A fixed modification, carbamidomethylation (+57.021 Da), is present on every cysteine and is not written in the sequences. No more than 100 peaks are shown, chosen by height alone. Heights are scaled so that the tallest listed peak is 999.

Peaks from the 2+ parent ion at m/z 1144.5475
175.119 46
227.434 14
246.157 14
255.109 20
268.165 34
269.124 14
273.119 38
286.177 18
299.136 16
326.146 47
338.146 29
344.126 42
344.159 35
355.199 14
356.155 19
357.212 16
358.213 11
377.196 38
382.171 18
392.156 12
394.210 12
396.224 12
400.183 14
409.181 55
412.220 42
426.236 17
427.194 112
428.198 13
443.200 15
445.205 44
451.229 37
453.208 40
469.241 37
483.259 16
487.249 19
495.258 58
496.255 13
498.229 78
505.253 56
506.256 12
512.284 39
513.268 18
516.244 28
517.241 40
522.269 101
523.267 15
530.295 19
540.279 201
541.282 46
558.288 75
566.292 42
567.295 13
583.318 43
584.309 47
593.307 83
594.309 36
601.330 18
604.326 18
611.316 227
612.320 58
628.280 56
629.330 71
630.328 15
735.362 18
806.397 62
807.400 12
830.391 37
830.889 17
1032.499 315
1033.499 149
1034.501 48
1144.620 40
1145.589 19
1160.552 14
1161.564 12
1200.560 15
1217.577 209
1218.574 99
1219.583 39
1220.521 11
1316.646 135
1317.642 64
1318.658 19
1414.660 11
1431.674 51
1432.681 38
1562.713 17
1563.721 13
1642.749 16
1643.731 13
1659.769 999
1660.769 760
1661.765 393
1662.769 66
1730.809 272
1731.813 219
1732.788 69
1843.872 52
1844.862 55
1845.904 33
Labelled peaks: 175.119 is y1+ +R, 246.157 is y2+ +A, 377.196 is y3+ +M, 505.253 is y4+ +Q, 604.326 is y5+ +V, 735.362 is y6+ +M, 806.397 is y7+ +A, 1032.499 is y9+ +PE, 1160.552 is y10+ +Q, 1217.577 is y11+ +G, 1316.646 is y12+ +V, 1431.674 is y13+ +D, 1562.713 is y14+ +M, 1659.769 is y15+ +P, 830.391 is y15++, 1730.809 is y16+ +A, 1843.872 is y17+ +L, 273.119 is b4+, 344.159 is b5+ +A, 445.205 is b6+ +T, 558.288 is b7+ +L, 629.330 is b8+ +A, 487.249 is y4-H2O+, 1200.560 is y11-NH3+, 1642.749 is y15-NH3+, 255.109 is b4-H2O+, 326.146 is b5-H2O+, 427.194 is b6-H2O+, 540.279 is b7-H2O+, 611.316 is b8-H2O+, 530.295 is a7+, 601.330 is a8+, 268.165 is int(ATL-H2O), 286.177 is int(ATL), 344.126 is int(PMD), 357.212 is int(ATLA), 400.183 is int(DVGQ), 628.280 is int(PMDVGQ), 428.198 is b6-H2O+ M+1, 506.256 is y4+ M+1, 541.282 is b7-H2O+ M+1, 612.320 is b8-H2O+ M+1, 630.328 is b8+ M+1, 807.400 is y7+ M+1, 830.889 is y15++ M+1, 1033.499 is y9+ M+1, 1034.501 is y9+ M+2, 1161.564 is y10+ M+1, 1218.574 is y11+ M+1, 1219.583 is y11+ M+2, 1317.642 is y12+ M+1, 1432.681 is y13+ M+1, 1563.721 is y14+ M+1, 1660.769 is y15+ M+1, 1661.765 is y15+ M+2, 1662.769 is y15+ M+3, 1731.813 is y16+ M+1, 1844.862 is y17+ M+1
Putative peptide: AGGSATLAPMDVGQPEAMVQMAR [confident]
Theoretical neutral mass: 2287.0759 Da | Precursor mass error: +2.0 ppm | Explained intensity: 81% | Backbone bonds with an ion: 18 of 22 | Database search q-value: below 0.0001 | Taxon: Paracoccus denitrificans | Neutral mass: 2287.080 Da | Residues the ladder does not order: A1-S4, P15-E16

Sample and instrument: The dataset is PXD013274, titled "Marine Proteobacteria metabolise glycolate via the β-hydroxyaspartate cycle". Organism(s): Paracoccus denitrificans PD1222. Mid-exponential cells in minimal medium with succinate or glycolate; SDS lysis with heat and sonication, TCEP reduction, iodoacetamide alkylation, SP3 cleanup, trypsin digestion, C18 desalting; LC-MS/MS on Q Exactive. Conditions of this sample: strain: PD1222; material: cells; time: mid-exponential phase; extract: SDS lysate, tryptic peptides (SP3). The proteins were cleaved with trypsin. Instrument used: Q Exactive.